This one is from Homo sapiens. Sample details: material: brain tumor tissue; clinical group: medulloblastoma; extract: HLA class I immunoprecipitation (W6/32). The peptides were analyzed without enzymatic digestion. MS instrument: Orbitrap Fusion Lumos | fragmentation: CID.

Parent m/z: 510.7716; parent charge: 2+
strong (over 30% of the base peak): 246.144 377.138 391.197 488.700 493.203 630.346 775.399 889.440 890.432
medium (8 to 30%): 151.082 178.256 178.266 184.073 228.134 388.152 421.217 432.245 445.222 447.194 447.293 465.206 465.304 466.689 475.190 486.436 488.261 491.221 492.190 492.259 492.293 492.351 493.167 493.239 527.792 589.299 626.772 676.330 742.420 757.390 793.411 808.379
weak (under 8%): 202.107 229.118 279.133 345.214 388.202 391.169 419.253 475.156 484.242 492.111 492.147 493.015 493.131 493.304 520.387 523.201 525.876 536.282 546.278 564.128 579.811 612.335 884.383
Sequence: VQYPTSVNI (almost certain, 99%)
Calculated monoisotopic mass: 1019.5288 Da | Error: -0.1 ppm | Share of listed intensity explained: 38% | Bond coverage: 6 of 8 | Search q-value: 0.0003 | Taxon: Homo sapiens | Stretches of unproven order: V1-Q2, P4-T5
Fragment assignments: 228.134 = b2, 229.118 = y2-NH3, 246.144 = y2, 345.214 = y3, 391.197 = b3, 432.245 = y4, 589.299 = b5, 612.335 = y6-H2O, 630.346 = y6, 676.330 = b6, 757.390 = b7-H2O, 775.399 = b7, 793.411 = y7, 889.440 = b8